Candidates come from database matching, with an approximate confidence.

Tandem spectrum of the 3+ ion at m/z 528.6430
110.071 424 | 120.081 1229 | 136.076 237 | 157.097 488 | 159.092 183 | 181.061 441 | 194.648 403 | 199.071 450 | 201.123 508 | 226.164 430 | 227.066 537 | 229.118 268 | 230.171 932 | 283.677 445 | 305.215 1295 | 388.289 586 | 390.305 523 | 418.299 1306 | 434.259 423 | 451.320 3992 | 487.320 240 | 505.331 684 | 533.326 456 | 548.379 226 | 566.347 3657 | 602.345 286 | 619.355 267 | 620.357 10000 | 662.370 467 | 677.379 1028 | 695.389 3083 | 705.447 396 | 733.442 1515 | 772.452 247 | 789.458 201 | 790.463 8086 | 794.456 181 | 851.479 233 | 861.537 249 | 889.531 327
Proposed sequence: (+304.21)-LSDIGVEDK(+304.21)
Estimated confidence: 0.99
Chemical formula: C57[13C]14H120N12[15N]4O23; Calculated mass: 1582.9063 Da; Precursor mass error: +0.5 ppm; Matched intensity: 84%; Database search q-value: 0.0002; Protein: Zinc finger protein 503 (ZNF503, Q96F45); Organism: Homo sapiens; Precursor neutral mass: 1582.907 Da; Order not shown by the fragments: none
Interpreted peaks: 157.097: internal GV; 201.123: internal DI-CO; 226.164: y1^2; 229.118: internal DI; 283.677: y2^2; 305.215: cleaved tag; 390.305: a1; 418.299: b1; 451.320: y1; 487.320: b2-H2O; 505.331: b2; 566.347: y2; 602.345: b3-H2O; 620.357: b3; 677.379: y3-H2O; 695.389: y3; 705.447: a4; 733.442: b4; 772.452: b5-H2O; 790.463: b5; 794.456: y4; 851.479: y5; 861.537: a6; 889.531: b6

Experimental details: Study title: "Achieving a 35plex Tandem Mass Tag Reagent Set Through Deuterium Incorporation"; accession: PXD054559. Organism of origin: Homo sapiens. The digest was prepared with trypsin. For these spectra the fragmentation method was HCD.